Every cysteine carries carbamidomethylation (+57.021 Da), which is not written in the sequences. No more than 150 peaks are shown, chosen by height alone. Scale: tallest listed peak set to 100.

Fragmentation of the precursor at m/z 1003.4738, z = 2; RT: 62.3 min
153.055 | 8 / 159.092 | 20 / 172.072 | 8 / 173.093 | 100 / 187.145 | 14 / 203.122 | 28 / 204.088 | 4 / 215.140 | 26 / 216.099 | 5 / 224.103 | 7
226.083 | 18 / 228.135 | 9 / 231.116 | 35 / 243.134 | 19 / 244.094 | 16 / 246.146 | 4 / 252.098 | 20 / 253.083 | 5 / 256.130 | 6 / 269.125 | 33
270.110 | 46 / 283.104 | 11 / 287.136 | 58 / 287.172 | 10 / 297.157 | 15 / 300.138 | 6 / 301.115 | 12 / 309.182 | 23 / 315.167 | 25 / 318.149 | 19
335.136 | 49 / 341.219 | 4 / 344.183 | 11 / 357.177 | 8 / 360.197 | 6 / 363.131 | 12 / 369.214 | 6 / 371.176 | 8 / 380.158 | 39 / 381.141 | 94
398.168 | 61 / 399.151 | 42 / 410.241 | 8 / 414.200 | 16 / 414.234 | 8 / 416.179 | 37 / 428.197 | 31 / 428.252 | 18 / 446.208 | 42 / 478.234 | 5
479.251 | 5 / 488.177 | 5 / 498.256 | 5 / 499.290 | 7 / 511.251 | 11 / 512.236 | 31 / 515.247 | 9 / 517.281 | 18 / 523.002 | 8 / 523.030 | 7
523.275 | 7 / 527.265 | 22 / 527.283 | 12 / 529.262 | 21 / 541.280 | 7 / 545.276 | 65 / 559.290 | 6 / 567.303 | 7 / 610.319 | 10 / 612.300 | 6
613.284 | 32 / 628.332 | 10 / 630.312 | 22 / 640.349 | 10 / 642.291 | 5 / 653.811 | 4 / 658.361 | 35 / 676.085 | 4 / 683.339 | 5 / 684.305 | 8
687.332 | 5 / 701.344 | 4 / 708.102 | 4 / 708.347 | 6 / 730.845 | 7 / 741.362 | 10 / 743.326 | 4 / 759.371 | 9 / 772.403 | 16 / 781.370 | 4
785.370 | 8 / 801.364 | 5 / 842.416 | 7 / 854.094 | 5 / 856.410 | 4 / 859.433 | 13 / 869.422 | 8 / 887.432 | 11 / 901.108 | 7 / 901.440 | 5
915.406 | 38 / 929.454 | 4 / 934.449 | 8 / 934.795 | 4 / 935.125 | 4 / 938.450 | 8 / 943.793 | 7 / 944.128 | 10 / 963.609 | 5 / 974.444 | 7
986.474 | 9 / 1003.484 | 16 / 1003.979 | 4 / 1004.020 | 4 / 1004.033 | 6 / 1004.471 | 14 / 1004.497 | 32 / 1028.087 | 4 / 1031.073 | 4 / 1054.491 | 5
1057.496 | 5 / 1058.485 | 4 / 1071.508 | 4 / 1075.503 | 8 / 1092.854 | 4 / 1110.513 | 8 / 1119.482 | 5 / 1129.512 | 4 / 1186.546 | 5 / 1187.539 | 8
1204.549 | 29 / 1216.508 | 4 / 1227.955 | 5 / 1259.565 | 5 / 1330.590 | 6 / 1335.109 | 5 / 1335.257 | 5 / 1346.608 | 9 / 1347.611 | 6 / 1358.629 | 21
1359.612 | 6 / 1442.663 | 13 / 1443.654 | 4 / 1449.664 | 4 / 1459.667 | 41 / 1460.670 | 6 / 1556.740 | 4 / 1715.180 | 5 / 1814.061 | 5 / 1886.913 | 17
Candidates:
1. MVSAGVLNSSEETATIENGP (confidence 0.99)
Modified residues: none
Elemental formula: C82H136N22O34S
Theoretical neutral mass: 2004.9310 Da
Precursor mass error: +1.0 ppm
Backbone bonds with an ion: 15 of 19
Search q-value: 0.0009
From protein: Endogenous retrovirus group K member 8 Rec protein (ERVK-8, P61575)
Measured neutral mass: 2004.933 Da
Annotation: 172.072 int NG, 173.093 y2, 187.145 int TI-CO, 203.122 a2, 215.140 int TI, 216.099 int SAG, 226.083 int EN-H2O, 228.135 int LN, 231.116 b2, 243.134 int IE, 244.094 int EN, 269.125 y3-H2O, 270.110 y3-NH3, 283.104 int ENG-H2O, 287.136 y3, 297.157 int LNS-H2O, 300.138 b3-H2O, 301.115 int ENG, 315.167 int LNS, 318.149 b3, 341.219 int AGVL, 344.183 int TIE, 357.177 int IEN, 371.176 b4-H2O, 398.168 y4-H2O, 399.151 y4-NH3, 414.200 int IENG, 414.234 int VLNS, 416.179 y4, 428.197 b5-H2O, 446.208 b5, 511.251 y5-H2O, 512.236 y5-NH3, 517.281 a6, 527.265 b6-H2O, 529.262 y5, 545.276 b6, 612.300 y6-H2O, 613.284 y6-NH3, 630.312 y6, 640.349 b7-H2O, 658.361 b7, 683.339 y7-H2O, 701.344 y7, 772.403 b8, 785.370 y8-NH3, 842.416 b9-NH3, 859.433 b9, 1057.496 b11-H2O, 1058.485 b11-NH3, 1075.503 b11, 1129.512 y11-H2O, 1186.546 b12-H2O, 1204.549 b12, 1330.590 y13-H2O, 1358.629 b14-H2O, 1359.612 b14-NH3, 1459.667 b15-H2O, 1460.670 b15-H2O isotope

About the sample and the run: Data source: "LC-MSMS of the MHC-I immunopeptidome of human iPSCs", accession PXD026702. Material from Homo sapiens was analysed. The peptides were analyzed without enzymatic digestion. The measurements were made on Q Exactive HF.